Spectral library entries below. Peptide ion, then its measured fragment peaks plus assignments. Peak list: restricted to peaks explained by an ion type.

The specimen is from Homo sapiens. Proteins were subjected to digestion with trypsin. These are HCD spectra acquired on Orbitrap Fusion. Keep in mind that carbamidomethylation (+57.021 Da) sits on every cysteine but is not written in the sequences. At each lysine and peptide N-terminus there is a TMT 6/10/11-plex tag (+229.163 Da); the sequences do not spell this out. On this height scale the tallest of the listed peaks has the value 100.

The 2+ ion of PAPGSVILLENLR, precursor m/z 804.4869
175.119: 25 y1+ / 230.170: 78 tag ion /
370.265: 33 a2+ / 385.220: 6 y3-NH3+ /
398.260: 71 b2+ / 402.246: 19 y3+ /
639.369: 8 b5+ / 738.436: 21 b6+ /
795.487: 10 precursor-H2O++ / 795.979: 11 precursor-NH3++ /
851.519: 25 b7+ / 853.512: 9 y7-NH3+ /
870.540: 7 y7+ / 964.604: 23 b8+ /
969.612: 6 y8+ / 1056.642: 7 y9+ /
1077.684: 13 b9+ / 1113.658: 5 y10+ /
1206.733: 13 b10+ / 1210.716: 100 y11+ /
1281.748: 19 y12+ / 1320.776: 8 b11+
Confidence: 0.99

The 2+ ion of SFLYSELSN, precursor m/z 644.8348
102.055: 9 imm E / 120.081: 3 imm F /
133.061: 31 y1+ / 136.076: 13 imm Y /
199.071: 5 internal-SE-H2O / 201.123: 7 internal-LS /
202.082: 4 y2-H2O+ / 203.066: 24 y2-NH3+ /
217.082: 5 internal-SE / 220.093: 34 y2+ /
230.170: 12 tag ion / 317.202: 5 b1+ /
436.276: 2 a2+ / 464.271: 16 b2+ /
549.361: 6 a3+ / 577.355: 50 b3+ /
712.424: 6 a4+ / 740.419: 43 b4+ /
799.451: 4 a5+ / 809.441: 25 b5-H2O+ /
827.451: 32 b5+ / 928.498: 21 a6+ /
938.484: 21 b6-H2O+ / 956.493: 100 b6+ /
1041.580: 4 a7+ / 1069.579: 14 b7+ /
1138.598: 3 b8-H2O+ / 1156.609: 3 b8+
Confidence: 0.99